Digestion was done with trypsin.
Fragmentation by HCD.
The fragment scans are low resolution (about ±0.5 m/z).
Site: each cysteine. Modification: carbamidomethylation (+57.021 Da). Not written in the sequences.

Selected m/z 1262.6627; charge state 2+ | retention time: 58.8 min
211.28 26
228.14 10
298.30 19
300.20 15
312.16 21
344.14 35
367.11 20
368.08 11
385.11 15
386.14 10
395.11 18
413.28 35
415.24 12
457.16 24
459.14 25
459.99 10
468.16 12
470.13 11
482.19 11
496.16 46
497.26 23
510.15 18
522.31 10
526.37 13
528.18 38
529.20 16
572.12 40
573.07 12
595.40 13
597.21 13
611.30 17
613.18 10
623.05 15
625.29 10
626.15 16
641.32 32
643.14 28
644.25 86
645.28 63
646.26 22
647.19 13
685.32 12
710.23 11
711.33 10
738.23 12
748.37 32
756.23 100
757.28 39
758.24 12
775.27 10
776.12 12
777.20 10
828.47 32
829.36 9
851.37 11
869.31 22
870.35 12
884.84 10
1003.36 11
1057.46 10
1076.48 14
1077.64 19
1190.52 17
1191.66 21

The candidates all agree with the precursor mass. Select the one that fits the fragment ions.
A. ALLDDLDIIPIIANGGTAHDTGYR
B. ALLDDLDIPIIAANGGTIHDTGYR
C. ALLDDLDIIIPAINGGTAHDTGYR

Answer: B
Match counts for b and y ions: 12 for A, 14 for B and 12 for C.

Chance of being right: 0.99
Explained peaks: {"496.16": "y4+", "611.30": "y5+ +D", "748.37": "y6+ +H", "1076.48": "y10+", "1190.52": "y11+ +N", "828.47": "y16++", "298.30": "b3+ +ALL", "413.28": "b4+ +D", "528.18": "b5+ +D", "641.32": "b6+ +L", "756.23": "b7+ +D", "869.31": "b8+ +I", "510.15": "b5-H2O+", "738.23": "b7-H2O+", "851.37": "b8-H2O+", "385.11": "a4+", "613.18": "a6+", "395.11": "y3+ or b4-H2O+", "529.20": "b5+ M+1", "757.28": "b7+ M+1", "870.35": "b8+ M+1"}